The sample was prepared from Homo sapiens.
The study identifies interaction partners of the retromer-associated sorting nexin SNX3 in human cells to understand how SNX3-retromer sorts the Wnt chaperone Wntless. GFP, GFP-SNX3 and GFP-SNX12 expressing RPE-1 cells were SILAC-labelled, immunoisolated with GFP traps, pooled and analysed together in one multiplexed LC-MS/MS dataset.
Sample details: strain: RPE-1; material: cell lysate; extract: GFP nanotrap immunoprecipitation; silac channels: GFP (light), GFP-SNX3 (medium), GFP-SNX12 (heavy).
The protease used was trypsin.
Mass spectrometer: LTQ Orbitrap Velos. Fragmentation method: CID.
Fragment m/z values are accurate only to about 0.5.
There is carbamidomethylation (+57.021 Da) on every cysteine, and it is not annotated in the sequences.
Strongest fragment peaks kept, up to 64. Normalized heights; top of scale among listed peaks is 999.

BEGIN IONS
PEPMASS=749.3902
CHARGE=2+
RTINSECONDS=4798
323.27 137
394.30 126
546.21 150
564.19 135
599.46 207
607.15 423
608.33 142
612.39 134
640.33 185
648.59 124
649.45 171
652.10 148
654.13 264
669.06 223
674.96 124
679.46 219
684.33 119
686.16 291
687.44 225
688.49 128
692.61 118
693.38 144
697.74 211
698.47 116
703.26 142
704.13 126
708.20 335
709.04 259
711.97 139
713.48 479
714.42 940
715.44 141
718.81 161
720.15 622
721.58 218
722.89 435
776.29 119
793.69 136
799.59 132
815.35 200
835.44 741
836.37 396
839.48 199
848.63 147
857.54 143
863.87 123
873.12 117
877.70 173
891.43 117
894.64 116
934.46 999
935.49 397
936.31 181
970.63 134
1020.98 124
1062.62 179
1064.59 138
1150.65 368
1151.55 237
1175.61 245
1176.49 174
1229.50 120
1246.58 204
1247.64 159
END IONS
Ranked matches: {"ISM[+15.9949]SEVDLNVAAPK[+8.0142]": 0.99}
Modified residues: oxidation on M3 and a heavy SILAC label on K14 | Chemical formula: C57[13C]6H108N14[15N]2O23S | Precursor mass error: +1.5 ppm | Matched intensity: 41% | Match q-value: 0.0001 | Source protein: Neuroblast differentiation-associated protein AHNAK (AHNAK, Q09666) | Organism: Homo sapiens | Order not fixed by the main ion series: I1-S2, S4-E5, N9-V10, P13-K14
Peak annotations: y3 (323.27) | y4 (394.30) | b5-H2O (546.21) | b5 (564.19) | y6 (607.15) | y6 M+1 (608.33) | y12++ (649.45) | y7 (720.15) | y8 (835.44) | y8 M+1 (836.37) | b8 (891.43) | y9 (934.46) | y9 M+1 (935.49) | y11 (1150.65) | y11 M+1 (1151.55) | b11 (1175.61) | b11 M+1 (1176.49) | b12-NH3 (1229.50) | b12 (1246.58) | b12 M+1 (1247.64)